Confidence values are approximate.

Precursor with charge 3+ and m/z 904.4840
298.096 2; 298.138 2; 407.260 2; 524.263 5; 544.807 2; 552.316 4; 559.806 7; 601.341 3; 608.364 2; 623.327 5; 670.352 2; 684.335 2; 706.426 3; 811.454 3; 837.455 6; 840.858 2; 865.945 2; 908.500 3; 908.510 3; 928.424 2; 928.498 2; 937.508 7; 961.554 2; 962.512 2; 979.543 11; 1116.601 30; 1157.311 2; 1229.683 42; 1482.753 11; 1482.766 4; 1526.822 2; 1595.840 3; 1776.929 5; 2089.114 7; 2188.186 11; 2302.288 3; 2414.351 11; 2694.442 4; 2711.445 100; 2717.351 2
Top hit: HC[Carbamidomethyl]LLVTLAAHLPAEFTPAVHASLDK
Assignment confidence: probable, 90%
PTMs: carbamidomethylation on C2 | Calculated mass: 2710.4265 Da | Precursor error: +1.4 ppm | Intensity explained: 80% | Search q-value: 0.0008 | Source protein: Hemoglobin subunit alpha (HBA1, P69905) | Location: 104-128 | Neutral mass: 2710.430 Da | Order taken from the database: H1-C2, T6-L7, P12-E14, F15-T16, P17-V19, H20-K25
Peak assignments: 2711.445 (precursor) | 1229.683 (b11) | 1116.601 (b10) | 979.543 (b9) | 2414.351 (y23) | 2188.186 (y21) | 1482.753 (y14) | 937.508 (y9) | 2089.114 (y20) | 837.455 (b7) | 524.263 (b4) | 623.327 (b5) | 1595.840 (y15) | 908.500 (b8) | 670.352 (y6) | 1526.822 (b14) | 298.138 (internal PAE) | 298.096 (b2)

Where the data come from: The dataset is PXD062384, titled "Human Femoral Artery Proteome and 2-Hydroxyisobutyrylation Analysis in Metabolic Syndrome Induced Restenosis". Biological source: Homo sapiens. Peptides were generated by digestion with trypsin. Tandem mass spectra were obtained on timsTOF Pro. Fragments with a clear isotope pattern were recalculated as singly charged ions.